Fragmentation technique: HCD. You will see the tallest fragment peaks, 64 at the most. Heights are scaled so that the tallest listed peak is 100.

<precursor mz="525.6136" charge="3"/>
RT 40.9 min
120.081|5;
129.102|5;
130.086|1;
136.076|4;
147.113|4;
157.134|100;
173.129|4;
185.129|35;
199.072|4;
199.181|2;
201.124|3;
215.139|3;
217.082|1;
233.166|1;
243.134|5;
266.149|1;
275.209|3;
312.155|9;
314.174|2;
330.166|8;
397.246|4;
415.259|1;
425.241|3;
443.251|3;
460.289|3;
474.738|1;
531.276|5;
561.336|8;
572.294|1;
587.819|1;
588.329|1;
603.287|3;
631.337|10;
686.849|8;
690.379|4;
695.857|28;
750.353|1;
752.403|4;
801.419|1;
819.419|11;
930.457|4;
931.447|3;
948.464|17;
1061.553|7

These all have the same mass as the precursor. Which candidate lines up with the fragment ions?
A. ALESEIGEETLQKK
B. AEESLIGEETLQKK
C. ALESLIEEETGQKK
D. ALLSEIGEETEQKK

C fits best. The number of matched b and y ions is 8 for A, 3 for B, 16 for C and 9 for D.

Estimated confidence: near certain, 99%
Labelled peaks: 129.102 y1-H2O, 130.086 y1-NH3, 147.113 y1, 157.134 a2, 173.129 internal SL-CO, 185.129 b2, 199.072 internal ES-H2O, 201.124 internal SL, 215.139 internal LE-CO, 217.082 internal ES, 243.134 internal LE, 275.209 y2, 312.155 internal LES-H2O, 314.174 b3, 330.166 internal LES, 443.251 internal LESL, 460.289 y4, 474.738 y8++, 531.276 y9++, 561.336 y5, 587.819 y10++, 631.337 y11++, 686.849 y12-H2O++, 690.379 y6, 695.857 y12++, 752.403 y13++, 801.419 y7-H2O, 819.419 y7, 930.457 y8-H2O, 931.447 y8-NH3, 948.464 y8, 1061.553 y9